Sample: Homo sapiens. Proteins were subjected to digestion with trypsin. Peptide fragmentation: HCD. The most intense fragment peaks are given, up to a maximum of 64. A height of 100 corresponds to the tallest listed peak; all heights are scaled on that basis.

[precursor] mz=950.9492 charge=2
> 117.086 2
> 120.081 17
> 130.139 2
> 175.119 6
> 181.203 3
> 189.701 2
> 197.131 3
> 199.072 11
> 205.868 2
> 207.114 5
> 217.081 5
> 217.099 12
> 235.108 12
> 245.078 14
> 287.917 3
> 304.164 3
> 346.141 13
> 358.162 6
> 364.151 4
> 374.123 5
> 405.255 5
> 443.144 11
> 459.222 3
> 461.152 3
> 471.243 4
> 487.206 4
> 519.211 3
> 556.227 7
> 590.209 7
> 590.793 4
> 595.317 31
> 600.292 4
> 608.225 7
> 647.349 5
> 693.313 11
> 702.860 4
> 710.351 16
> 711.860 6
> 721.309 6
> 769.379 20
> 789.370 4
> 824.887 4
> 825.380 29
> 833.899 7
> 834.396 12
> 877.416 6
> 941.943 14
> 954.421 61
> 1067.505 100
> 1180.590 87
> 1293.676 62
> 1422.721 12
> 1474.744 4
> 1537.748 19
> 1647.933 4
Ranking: {"FSEN[Deamidated]EIIIEDDYKER": 0.99}
Modified residues: deamidation on N4
Calculated mass: 1899.8738 Da
Precursor error: +5.3 ppm
Share of listed intensity explained: 91%
Bonds covered: 13 of 14
Protein match: Protein inturned (INTU, Q9ULD6)
Location: 90-104
Organism: Homo sapiens
Observed mass: 1899.884 Da
Peak identities: [(120.081, "immonium F"), (175.119, "y1"), (199.072, "internal SE-18"), (207.114, "a2"), (217.081, "internal SE"), (217.099, "b2-18"), (235.108, "b2"), (245.078, "internal EN[Deamidated]"), (304.164, "y2"), (346.141, "b3-18"), (358.162, "internal N[Deamidated]EI"), (364.151, "b3"), (374.123, "internal EN[Deamidated]E"), (461.152, "internal SEN[Deamidated]E"), (487.206, "internal EN[Deamidated]EI"), (590.209, "b5-18"), (590.793, "y9^2+"), (595.317, "y4"), (608.225, "b5"), (647.349, "y10^2+"), (693.313, "a6"), (702.860, "y11-18^2+"), (710.351, "y5"), (711.860, "y11^2+"), (721.309, "b6"), (769.379, "y12^2+"), (824.887, "y13-18^2+"), (825.380, "y6"), (833.899, "y13^2+"), (834.396, "b7"), (877.416, "y14^2+"), (941.943, "parent-18^2+"), (954.421, "y7"), (1067.505, "y8"), (1180.590, "y9"), (1293.676, "y10"), (1422.721, "y11"), (1537.748, "y12")]